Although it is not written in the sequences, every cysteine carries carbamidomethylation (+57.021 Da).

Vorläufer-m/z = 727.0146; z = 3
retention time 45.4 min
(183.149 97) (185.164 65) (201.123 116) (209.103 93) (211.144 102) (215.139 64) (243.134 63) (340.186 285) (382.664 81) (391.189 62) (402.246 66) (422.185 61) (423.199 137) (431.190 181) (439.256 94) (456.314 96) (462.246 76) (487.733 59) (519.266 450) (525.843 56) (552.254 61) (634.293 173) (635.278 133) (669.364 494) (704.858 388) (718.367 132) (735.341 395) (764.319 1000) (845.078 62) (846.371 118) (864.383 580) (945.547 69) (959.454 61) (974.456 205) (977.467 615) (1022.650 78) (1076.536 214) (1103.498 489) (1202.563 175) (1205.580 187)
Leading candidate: HAVDPDEPLEVLETDGWTR [confident]
Chemical formula: C95H143N25O34
Calculated monoisotopic mass: 2178.0229 Da
Error: -0.4 ppm
Bond coverage: 13 of 18
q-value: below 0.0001
Protein's organism: Chaetomium thermophilum
Residues the ladder does not order: H1-A2, V3-D4, P5-D6, W17-R19
Peak annotations:
462.25 y(3)
519.27 y(4)
634.29 y(5)
735.34 y(6)
864.38 y(7)
977.47 y(8)
1076.54 y(9)
1205.58 y(10)
209.10 b(2)
423.20 b(4)
635.28 b(6)
764.32 b(7)
382.66 b(7)^2
431.19 b(8)^2
974.46 b(9)
487.73 b(9)^2
1103.50 b(10)
552.25 b(10)^2
1202.56 b(11)
846.37 y(7)-H2O
959.45 y(8)-H2O
422.19 b(8)-H2O^2
183.15 int PL-CO
211.14 int PL
215.14 int LE-CO
243.13 int LE
340.19 int EPL
439.26 int PLEV

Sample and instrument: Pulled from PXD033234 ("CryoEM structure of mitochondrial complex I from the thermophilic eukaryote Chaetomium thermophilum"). This one is from Thermochaetoides thermophila. Recorded for this sample: material: purified mitochondrial complex I. Enzyme used for proteolysis: trypsin. Measured on Orbitrap Fusion Lumos (HCD).